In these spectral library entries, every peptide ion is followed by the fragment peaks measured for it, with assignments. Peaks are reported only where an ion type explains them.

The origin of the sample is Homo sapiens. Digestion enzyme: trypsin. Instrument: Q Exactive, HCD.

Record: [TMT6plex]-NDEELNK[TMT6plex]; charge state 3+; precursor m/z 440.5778
230.1700 63 intact tag
316.2181 4 a(1)
344.2129 21 b(1)
376.2755 57 y(1)
442.2123 3 b(2)-NH3
459.2398 100 b(2)
473.2918 26 y(2)-NH3
490.3185 99 y(2)
560.2875 27 a(3)
570.2713 4 b(3)-H2O
586.3757 3 y(3)-NH3
588.2825 77 b(3)
603.4024 16 y(3)
689.3300 42 a(4)
699.3168 5 b(4)-H2O
717.3248 75 b(4)
ID confidence: 99%

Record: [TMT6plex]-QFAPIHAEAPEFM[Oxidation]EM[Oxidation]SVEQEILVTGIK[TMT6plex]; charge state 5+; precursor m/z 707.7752
120.0810 11 immonium F
230.1704 38 intact tag
240.0979 12 int. EQ-H2O
258.1085 14 int. EQ
376.2758 100 y(1)
462.2686 40 b(6)++
489.3599 38 y(2)
497.7876 24 b(7)++
505.2965 9 b(2)
546.3817 92 y(3)
562.3086 44 b(8)++
576.3351 25 b(3)
597.8268 53 b(9)++
647.4293 84 y(4)
710.8743 11 b(11)++
746.4977 26 y(5)
784.4074 15 b(12)++
786.4717 48 b(5)
857.9258 9 b(13)++
859.5830 9 y(6)
1123.6060 9 b(8)
1194.6440 14 b(9)
ID confidence: 90%

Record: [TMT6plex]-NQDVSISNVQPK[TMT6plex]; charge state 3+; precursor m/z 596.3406
202.0827 7 int. SN
230.1702 53 intact tag
237.1679 6 y(2)++
344.2134 9 b(1)
376.2757 60 y(1)
472.2709 7 b(2)
473.3286 100 y(2)
583.3762 6 y(3)-H2O
584.3602 16 y(3)-NH3
587.2988 47 b(3)
601.3865 5 y(3)
658.3723 4 y(10)++
686.3665 26 b(4)
745.4040 5 a(5)
755.3887 25 b(5)-H2O
773.4001 35 b(5)
886.4849 7 b(6)
955.5067 7 b(7)-H2O
973.5146 5 b(7)
1087.5573 8 b(8)
ID confidence: 99%

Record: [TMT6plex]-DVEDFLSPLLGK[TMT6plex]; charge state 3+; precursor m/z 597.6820
120.0812 22 immonium F
157.0974 4 int. SP-CO
183.1129 2 int. LS-H2O
183.1494 30 int. PL-CO
185.0923 5 int. SP
201.1237 2 int. LS
211.1444 17 int. PL
230.1705 13 intact tag
298.1766 5 int. LSP
345.1975 14 b(1)
376.2763 12 y(1)
378.7635 2 y(5)++
416.2708 5 a(2)
433.2977 86 y(2)
444.2661 9 b(2)
545.3125 3 a(3)
546.3820 56 y(3)
573.3094 11 b(3)
659.4656 16 y(4)
670.3224 2 b(4)-H2O
688.3358 100 b(4)
756.5187 18 y(5)
807.4090 11 a(5)
817.3937 2 b(5)-H2O
835.4045 48 b(5)
843.5511 5 y(6)
920.4903 5 a(6)
948.4901 11 b(6)
1007.5261 3 a(7)
1017.5101 17 b(7)-H2O
1035.5210 9 b(7)
ID confidence: 99%

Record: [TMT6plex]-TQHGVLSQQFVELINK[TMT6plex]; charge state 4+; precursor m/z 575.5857
120.0811 48 immonium F
201.1237 8 int. LS
216.0981 7 int. SQ
230.1703 54 intact tag
298.6715 13 b(3)++
327.1823 47 b(4)++
376.2759 48 y(1)
376.7164 51 b(5)++
433.2585 44 b(6)++
459.2772 13 b(2)
467.7694 31 b(7)-H2O++
473.2927 14 y(2)-NH3
476.7752 17 b(7)++
490.3191 100 y(2)
531.7983 27 b(8)-H2O++
540.8041 29 b(8)++
596.3322 19 b(3)
603.4034 38 y(3)
604.8333 76 b(9)++
653.3569 13 b(4)
678.3671 18 b(10)++
716.4858 11 y(4)
724.4341 7 a(5)
752.4268 22 b(5)
845.5283 12 y(5)
865.5098 21 b(6)
1080.6025 7 b(8)
ID confidence: 99%

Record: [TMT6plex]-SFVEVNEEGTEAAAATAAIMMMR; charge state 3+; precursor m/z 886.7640
175.1190 21 y(1)
214.1185 9 int. VN
226.0822 7 int. NE-H2O
226.1188 7 int. AAT-H2O
231.0975 8 int. TE
244.0927 18 int. NE
244.1290 7 int. AAT
289.1327 11 y(2)-NH3
306.1593 10 y(2)
315.1670 9 int. AAAT
317.2019 9 b(1)
437.1994 11 y(3)
464.2708 20 b(2)
535.3441 8 a(3)
563.3391 36 b(3)
568.2403 17 y(4)
664.3857 7 a(4)
681.3239 12 y(5)
692.3815 100 b(4)
752.3608 29 y(6)
791.4500 76 b(5)
823.3989 22 y(7)
905.4932 42 b(6)
924.4462 33 y(8)
995.4830 38 y(9)
1034.5355 35 b(7)
1066.5201 37 y(10)
1137.5570 33 y(11)
1163.5776 31 b(8)
1208.5950 19 y(12)
1220.5966 11 b(9)
1337.6384 7 y(13)
ID confidence: 99%